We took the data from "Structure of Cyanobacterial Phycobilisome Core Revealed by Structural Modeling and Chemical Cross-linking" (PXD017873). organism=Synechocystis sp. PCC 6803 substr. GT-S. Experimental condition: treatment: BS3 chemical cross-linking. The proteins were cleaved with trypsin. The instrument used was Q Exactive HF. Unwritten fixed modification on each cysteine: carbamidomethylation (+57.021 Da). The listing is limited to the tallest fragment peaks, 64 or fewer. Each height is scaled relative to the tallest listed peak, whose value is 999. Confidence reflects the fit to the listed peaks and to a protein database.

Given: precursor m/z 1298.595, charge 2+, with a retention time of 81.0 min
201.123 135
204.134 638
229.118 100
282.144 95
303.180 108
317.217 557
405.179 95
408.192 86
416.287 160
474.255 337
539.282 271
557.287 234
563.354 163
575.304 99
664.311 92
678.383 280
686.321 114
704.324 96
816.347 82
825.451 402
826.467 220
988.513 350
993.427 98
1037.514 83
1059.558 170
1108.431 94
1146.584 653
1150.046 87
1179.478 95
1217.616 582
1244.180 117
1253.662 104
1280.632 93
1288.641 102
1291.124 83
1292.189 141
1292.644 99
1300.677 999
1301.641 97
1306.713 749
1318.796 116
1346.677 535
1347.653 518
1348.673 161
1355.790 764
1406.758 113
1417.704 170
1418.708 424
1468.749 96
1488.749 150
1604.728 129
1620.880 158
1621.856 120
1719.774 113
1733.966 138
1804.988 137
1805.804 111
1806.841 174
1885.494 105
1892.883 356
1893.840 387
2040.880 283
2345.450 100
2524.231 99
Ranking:
#1 EVASGLM(+15.99)SSDDAAEASAYFDFVIGK (99%)
PTMs: oxidation on M7
Explained intensity: 46%
Cleavages seen: 18 of 24
Protein: Allophycocyanin alpha chain (apcA, Q01951)
Species: Synechocystis sp.
Precursor neutral mass: 2595.175 Da
Residues whose order the peaks leave open: E1-V2, A3-L6, S9-D10, G24-K25
What each peak is: 201.123 (a2), 204.134 (y2), 229.118 (b2), 282.144 (b3-H2O), 317.217 (y3), 405.179 (int(SGLM(+15.99))), 416.287 (y4), 539.282 (b6-H2O), 557.287 (b6), 563.354 (y5), 678.383 (y6), 686.321 (b7-H2O), 704.324 (b7), 825.451 (y7), 988.513 (y8), 993.427 (b10), 1059.558 (y9), 1108.431 (b11), 1146.584 (y10), 1179.478 (b12), 1217.616 (y11), 1346.677 (y12), 1417.704 (y13), 1488.749 (y14), 1805.804 (y17), 1892.883 (y18)